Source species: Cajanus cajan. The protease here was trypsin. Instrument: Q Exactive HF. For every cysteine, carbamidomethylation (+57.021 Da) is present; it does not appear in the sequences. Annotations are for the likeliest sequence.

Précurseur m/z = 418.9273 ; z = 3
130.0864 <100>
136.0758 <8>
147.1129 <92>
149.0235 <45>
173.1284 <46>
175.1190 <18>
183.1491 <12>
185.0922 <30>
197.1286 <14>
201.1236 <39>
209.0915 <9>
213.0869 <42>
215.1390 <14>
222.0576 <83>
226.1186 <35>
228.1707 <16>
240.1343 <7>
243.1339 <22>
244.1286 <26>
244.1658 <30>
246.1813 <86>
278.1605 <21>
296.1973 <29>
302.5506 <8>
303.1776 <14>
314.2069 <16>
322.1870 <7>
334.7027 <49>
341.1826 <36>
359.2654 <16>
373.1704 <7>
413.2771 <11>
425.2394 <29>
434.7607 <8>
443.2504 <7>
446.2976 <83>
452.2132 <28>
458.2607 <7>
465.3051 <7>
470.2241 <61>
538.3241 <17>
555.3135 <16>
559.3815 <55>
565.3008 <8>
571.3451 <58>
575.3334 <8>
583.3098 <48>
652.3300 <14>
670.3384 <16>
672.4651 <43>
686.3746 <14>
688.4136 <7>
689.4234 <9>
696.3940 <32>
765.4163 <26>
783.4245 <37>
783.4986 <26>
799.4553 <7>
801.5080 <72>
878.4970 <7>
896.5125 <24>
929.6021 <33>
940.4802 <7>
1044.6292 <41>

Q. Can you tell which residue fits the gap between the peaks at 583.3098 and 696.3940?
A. They sit 113.0842 apart, and that matches leucine or isoleucine (L/I) (residue mass 113.0841).

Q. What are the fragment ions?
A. 147.11 is y1 +K; 246.18 is y2 +V; 359.27 is y3 +I; 446.30 is y4 +S; 559.38 is y5 +L; 672.47 is y6 +I; 801.51 is y7 +E; 929.60 is y8 +K; 465.31 is y8^2+; 1044.63 is y9 +D; 571.35 is y10^2+ +P; 583.31 is b5; 696.39 is b6 +I; 896.51 is b8 +LS; 130.09 is y1-NH3; 228.17 is y2-H2O; 215.14 is y4-NH3^2+; 783.50 is y7-H2O; 565.30 is b5-H2O; 878.50 is b8-H2O; 183.15 is a2; 555.31 is a5; 173.13 is int. LS-CO; 185.09 is int. PD-CO; 201.12 is int. LS; 213.09 is int. PD; 243.13 is int. EI; 244.13 is int. DK; 296.20 is int. ILS-H2O; 314.21 is int. ILS; 341.18 is int. PDK; 373.17 is int. DKE; 413.28 is int. LSIV; 443.25 is int. EILS; 470.22 is int. PDKE

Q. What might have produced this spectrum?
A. IPDKEILSIVK [confident, 99%]

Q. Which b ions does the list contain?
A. b5, b6 and b8.

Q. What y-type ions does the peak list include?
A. y1, y2, y3, y4, y5, y6, y7, y8, y9 and y10.